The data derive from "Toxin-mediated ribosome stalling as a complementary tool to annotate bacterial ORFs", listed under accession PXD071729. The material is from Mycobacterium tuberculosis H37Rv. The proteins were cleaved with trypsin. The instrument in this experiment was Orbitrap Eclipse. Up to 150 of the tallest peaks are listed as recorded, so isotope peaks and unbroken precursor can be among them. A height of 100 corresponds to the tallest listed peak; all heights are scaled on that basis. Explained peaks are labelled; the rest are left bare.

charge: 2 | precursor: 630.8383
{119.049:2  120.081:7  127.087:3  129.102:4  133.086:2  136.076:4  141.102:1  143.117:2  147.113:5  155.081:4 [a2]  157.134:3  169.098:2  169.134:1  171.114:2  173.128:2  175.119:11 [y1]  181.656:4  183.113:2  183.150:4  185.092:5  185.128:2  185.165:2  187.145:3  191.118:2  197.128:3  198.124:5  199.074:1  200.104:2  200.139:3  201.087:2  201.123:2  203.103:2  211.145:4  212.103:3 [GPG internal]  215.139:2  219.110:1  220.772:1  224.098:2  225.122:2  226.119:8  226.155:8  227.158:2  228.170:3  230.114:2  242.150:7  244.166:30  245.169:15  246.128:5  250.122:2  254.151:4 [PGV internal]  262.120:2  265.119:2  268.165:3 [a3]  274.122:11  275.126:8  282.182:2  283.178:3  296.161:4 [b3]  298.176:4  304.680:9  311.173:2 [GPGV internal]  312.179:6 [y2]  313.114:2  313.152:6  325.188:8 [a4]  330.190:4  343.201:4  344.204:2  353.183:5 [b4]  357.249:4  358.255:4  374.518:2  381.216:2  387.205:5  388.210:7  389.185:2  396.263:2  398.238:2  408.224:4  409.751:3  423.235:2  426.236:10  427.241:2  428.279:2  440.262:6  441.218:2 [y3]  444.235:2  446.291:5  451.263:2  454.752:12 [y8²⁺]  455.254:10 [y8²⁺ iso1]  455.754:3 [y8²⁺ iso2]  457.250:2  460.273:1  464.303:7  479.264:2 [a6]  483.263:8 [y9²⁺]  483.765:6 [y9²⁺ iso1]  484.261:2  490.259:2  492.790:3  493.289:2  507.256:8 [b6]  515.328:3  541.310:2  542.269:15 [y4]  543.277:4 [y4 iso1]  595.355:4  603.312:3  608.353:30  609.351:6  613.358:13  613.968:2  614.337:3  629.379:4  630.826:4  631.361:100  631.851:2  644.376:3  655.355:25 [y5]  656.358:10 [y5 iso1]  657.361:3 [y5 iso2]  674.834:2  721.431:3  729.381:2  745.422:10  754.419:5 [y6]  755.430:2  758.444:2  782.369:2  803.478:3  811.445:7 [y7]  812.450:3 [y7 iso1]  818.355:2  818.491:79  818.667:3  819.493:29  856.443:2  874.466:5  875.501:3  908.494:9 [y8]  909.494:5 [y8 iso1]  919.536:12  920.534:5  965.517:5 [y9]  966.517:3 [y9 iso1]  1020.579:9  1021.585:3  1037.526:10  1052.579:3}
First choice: [Gln->pyro-Glu]-QALGPGVITEHR
Chance of being right: 0.99
Other contenders: -
Elemental formula: C55H89N17O17 | Calculated monoisotopic mass: 1259.6622 Da | Error: -0.1 ppm | Cleavages seen: 9 of 11 | From protein: Conserved protein (Rv0310c, O07237) | Taxon: Mycobacterium tuberculosis | Order not shown by the fragments: Q1-L3
Another precursor seems to contribute: GALTTPLPAPPAR (2+, m/z 631.37): b3 242.150, y4 440.262, y6 608.353, y8 818.491, y9 919.536, y10 1020.579